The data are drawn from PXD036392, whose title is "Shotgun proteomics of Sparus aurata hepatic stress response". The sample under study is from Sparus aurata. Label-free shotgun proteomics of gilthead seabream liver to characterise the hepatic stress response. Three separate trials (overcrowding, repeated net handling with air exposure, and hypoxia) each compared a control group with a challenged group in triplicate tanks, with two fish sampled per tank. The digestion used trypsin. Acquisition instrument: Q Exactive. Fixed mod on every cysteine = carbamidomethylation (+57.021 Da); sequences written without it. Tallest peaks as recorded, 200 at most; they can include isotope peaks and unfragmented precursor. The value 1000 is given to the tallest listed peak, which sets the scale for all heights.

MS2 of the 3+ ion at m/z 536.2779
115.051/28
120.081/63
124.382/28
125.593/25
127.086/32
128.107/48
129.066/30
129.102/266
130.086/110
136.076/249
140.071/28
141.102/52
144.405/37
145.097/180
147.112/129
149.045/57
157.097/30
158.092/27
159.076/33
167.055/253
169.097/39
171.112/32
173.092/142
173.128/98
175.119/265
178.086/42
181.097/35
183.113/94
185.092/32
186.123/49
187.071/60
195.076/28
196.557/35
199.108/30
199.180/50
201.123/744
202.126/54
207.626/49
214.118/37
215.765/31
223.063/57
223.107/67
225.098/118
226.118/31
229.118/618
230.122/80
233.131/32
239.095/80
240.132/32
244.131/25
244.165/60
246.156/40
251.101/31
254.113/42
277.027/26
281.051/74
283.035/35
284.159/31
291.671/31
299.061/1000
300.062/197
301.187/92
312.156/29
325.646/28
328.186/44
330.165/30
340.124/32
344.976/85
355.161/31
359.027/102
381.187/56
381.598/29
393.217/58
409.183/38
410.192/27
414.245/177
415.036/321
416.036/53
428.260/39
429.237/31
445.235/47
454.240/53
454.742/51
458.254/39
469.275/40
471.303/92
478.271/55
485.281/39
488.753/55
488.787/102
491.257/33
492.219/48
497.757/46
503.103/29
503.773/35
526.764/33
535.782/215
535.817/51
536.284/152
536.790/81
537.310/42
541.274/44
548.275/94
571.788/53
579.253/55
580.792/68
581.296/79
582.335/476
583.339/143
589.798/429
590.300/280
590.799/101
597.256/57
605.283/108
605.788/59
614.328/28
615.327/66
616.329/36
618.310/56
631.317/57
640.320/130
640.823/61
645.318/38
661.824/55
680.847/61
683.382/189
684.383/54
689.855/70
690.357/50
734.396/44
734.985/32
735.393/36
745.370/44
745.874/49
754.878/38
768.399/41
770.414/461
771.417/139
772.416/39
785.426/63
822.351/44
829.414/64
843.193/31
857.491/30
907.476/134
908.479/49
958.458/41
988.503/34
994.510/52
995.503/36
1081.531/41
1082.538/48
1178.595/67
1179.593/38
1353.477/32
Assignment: VEVTPSSHSTPAPAAR
Estimated confidence: 0.99
Lower-ranked matches: none in contention
Molecular formula: C68H111N21O24
Calculated mass: 1605.8111 Da
Explained intensity: 47%
Source protein: Spectrin beta chain (SPTBN1, A0A671WI59)
Protein's organism: Sparus aurata
Fragment ions: [(175.119, "y1 +R"), (246.156, "y2 +A"), (414.245, "y4 +PA"), (207.626, "y4^2"), (485.281, "y5 +A"), (582.335, "y6 +P"), (291.671, "y6^2"), (683.382, "y7 +T"), (770.414, "y8 +S"), (907.476, "y9 +H"), (454.240, "y9^2"), (994.510, "y10 +S"), (497.757, "y10^2"), (1081.531, "y11 +S"), (541.274, "y11^2"), (1178.595, "y12 +P"), (589.798, "y12^2"), (640.320, "y13^2 +T"), (689.855, "y14^2 +V"), (229.118, "b2 +VE"), (328.186, "b3 +V"), (429.237, "b4 +T"), (158.092, "y1-NH3"), (445.235, "y9-H2O^2"), (488.753, "y10-H2O^2"), (580.792, "y12-H2O^2"), (631.317, "y13-H2O^2"), (680.847, "y14-H2O^2"), (745.370, "y15-H2O^2"), (201.123, "a2"), (141.102, "PA-CO internal"), (157.097, "PS-CO internal"), (169.097, "PA internal"), (171.112, "TP-CO internal"), (181.097, "TP-H2O internal"), (185.092, "PS internal"), (199.108, "TP internal"), (225.098, "SH internal"), (240.132, "APA internal"), (312.156, "EVT-H2O internal"), (330.165, "EVT internal"), (409.183, "PSSH internal"), (202.126, "a2+i"), (230.122, "b2+i"), (454.742, "y9^2+i"), (581.296, "y12-H2O^2+i"), (583.339, "y6+i"), (590.300, "y12^2+i"), (590.799, "y12^2+2i"), (640.823, "y13^2+i"), (684.383, "y7+i"), (690.357, "y14^2+i"), (745.874, "y15-H2O^2+i"), (771.417, "y8+i"), (772.416, "y8+2i"), (908.479, "y9+i"), (1082.538, "y11+i"), (1179.593, "y12+i")]